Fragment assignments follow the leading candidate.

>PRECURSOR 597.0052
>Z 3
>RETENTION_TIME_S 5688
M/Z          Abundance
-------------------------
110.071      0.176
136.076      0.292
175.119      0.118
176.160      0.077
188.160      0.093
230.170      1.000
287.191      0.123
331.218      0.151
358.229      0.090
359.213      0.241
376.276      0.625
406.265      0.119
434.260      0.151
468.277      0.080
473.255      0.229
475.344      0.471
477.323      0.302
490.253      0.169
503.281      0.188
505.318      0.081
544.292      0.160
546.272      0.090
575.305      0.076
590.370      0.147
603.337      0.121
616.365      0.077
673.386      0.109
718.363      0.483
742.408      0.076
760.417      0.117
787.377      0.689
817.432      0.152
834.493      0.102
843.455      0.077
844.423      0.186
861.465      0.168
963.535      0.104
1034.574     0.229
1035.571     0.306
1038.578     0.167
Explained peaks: immonium H = 110.071, intact tag = 230.170, b1 = 287.191, y1 = 376.276, a2 = 406.265, b2 = 434.260, y2 = 477.323, b3 = 503.281, b4 = 616.365, b5 = 673.386, b6-H2O = 742.408, b6 = 760.417, b7-H2O = 843.455, b7 = 861.465
Peptide call: [TMT6plex]-GFS[Dehydrated]LGSTVQSHTK[TMT6plex]
P(correct): 0.90
Close rivals: n/a
Modified residues: a TMT 6/10/11-plex tag on the N-terminus, dehydration on S3 and a TMT 6/10/11-plex tag on K13
Formula: C74[13C]8H131N19[15N]2O23
Mass error: +0.1 ppm
Species: Sus scrofa
Measured neutral mass: 1787.994 Da
Order not shown by the fragments: V8-H11

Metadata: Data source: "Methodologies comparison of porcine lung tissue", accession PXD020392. The sample is from Sus scrofa domesticus. Sample details: material: lung tissue; tmt mix: control and hydrogen sulfide inhalation lung samples; fraction: fraction 4. Digestion of the proteins employed trypsin. Recorded with HCD fragmentation (instrument: Orbitrap Fusion Lumos).